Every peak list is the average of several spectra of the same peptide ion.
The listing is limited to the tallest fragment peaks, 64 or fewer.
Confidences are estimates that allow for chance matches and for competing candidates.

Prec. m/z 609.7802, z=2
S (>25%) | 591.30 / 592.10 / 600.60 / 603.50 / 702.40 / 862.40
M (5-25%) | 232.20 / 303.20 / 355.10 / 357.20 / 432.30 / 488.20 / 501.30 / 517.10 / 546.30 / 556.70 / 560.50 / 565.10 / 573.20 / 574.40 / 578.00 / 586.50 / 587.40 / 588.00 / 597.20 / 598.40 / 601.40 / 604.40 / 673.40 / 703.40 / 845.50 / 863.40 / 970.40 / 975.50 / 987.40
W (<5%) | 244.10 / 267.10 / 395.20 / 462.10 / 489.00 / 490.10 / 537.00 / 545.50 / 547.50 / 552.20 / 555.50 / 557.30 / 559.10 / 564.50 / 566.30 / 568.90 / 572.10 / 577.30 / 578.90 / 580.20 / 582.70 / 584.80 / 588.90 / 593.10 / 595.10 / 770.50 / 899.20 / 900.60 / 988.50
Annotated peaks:
232.20 → y2 +GR
303.20 → y3 +A
432.30 → y4 +E
546.30 → y5 +N
603.50 → y6 +G
702.40 → y7 +V
862.40 → y8 +C[Carbamidomethyl]
975.50 → y9 +L
488.20 → y9²⁺
244.10 → b3 +GGE
357.20 → b4 +L
517.10 → b5 +C[Carbamidomethyl]
673.40 → b7 +VG
987.40 → b10 +NEA
970.40 → b10-NH3
600.60 → precursor-H2O²⁺
604.40 → y6 M+1
703.40 → y7 M+1
863.40 → y8 M+1
988.50 → b10 M+1
Interpretation: GGELC[Carbamidomethyl]VGNEAGR
Confidence: 0.99
PTMs: carbamidomethylation on C5
Elemental formula: C47H79N17O19S
Matched intensity: 45%
Backbone bonds with an ion: 8 of 11
Source protein: Probable U3 small nucleolar RNA-associated protein 18 (SPBC29A3.06, P78750)
Position in protein: 498-509
Stretches of unproven order: G1-E3, G11-R12

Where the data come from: The sample is from Schizosaccharomyces pombe. The peptide ions were fragmented by CID. Fragments were measured at unit resolution, so match them within 0.5 m/z.